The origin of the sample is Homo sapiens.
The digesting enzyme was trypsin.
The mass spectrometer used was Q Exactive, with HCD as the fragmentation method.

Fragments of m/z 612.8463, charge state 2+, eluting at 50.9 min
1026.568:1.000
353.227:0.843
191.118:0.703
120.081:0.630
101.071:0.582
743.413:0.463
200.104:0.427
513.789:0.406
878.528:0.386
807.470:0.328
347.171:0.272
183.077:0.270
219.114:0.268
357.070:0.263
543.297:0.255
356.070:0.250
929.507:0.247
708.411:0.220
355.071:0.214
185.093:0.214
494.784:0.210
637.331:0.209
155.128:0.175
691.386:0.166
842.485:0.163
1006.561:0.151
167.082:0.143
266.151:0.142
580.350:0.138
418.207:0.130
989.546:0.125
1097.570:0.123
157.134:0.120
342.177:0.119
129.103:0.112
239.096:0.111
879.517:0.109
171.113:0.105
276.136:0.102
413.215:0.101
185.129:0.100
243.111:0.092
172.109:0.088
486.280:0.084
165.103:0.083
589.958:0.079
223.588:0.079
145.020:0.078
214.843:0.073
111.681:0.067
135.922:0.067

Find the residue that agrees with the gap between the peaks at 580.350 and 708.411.
Difference 128.061, in line with glutamine (Q) (residue mass 128.059).

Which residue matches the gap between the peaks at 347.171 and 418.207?
Difference 71.036, in line with alanine (A) (residue mass 71.037).

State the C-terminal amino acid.
That is lysine (K).

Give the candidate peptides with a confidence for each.
  AFQAVQNLPTK(+8) 99%

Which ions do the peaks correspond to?
101.071 immonium Q, 120.081 immonium F, 155.128 y1, 191.118 a2, 219.114 b2, 342.177 int(VQN), 347.171 b3, 353.227 y3, 413.215 int(AVQN), 418.207 b4, 494.784 y9-H2O 2+, 580.350 y5, 691.386 y6-NH3, 708.411 y6, 807.470 y7, 878.528 y8, 989.546 y9-NH3, 1006.561 y9

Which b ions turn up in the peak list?
b2, b3 and b4.

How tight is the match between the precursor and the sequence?
The calculated m/z comes out at 612.8450, for an error of +2.2 ppm.